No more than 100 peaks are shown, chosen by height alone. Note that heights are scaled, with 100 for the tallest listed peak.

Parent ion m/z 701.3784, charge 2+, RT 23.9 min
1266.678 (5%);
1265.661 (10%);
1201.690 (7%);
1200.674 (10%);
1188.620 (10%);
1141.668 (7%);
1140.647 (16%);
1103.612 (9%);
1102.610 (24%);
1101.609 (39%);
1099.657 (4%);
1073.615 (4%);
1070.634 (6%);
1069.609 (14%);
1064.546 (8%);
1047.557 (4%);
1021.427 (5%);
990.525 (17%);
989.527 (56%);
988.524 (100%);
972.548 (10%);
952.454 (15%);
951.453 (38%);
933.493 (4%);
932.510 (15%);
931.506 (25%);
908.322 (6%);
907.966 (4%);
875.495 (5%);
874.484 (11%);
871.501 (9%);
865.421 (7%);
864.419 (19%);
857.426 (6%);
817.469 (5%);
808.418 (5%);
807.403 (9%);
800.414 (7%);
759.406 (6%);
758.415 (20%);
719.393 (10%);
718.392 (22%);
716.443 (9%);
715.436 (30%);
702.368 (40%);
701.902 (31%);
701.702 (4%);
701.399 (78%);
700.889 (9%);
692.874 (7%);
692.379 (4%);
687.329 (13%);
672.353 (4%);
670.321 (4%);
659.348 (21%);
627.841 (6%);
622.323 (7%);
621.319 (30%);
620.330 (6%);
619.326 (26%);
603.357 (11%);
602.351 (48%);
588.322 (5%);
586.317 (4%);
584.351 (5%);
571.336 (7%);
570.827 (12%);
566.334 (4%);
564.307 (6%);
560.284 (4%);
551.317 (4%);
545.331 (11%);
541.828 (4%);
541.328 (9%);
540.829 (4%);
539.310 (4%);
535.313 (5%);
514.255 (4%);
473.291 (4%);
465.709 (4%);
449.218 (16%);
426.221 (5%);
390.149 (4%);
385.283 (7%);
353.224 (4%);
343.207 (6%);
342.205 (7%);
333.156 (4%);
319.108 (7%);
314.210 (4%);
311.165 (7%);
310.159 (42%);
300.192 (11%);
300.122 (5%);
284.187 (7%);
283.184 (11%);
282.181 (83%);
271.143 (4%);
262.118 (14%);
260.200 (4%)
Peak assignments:
260.200	y2
545.331	y5
602.351	y6
715.436	y7
1069.609	y8
535.313	y8++
1140.647	y9
570.827	y9++
262.118	b2
333.156	b3
687.329	b4
800.414	b5
619.326	b10-H2O++
692.379	precursor-H2O++
692.874	precursor-NH3++
603.357	y6 isotope
716.443	y7 isotope
Call: FNAK(+226.08)LGPSTLK [0.90]
Calculated mass: 1400.7486 Da | Explained intensity: 17% | Bonds covered: 6 of 10 | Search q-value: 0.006 | Order taken from the database: F1-N2, P7-T9, L10-K11

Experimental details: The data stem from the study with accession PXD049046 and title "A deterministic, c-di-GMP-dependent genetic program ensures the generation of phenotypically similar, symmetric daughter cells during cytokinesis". The sample is from Myxococcus xanthus. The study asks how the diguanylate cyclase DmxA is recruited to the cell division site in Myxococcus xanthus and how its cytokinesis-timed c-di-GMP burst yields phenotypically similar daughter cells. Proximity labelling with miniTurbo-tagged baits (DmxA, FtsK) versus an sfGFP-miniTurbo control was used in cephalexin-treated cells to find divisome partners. Conditions of this sample: material: cells; treatment: biotin 100 µM and cephalexin 35 µg/ml; time: 4 h; medium: 1% CTT liquid medium; extract: streptavidin enrichment of biotinylated proteins, on-bead tryptic digest. The proteins had been digested by trypsin. Spectra from Orbitrap Exploris 480, fragmentation method HCD.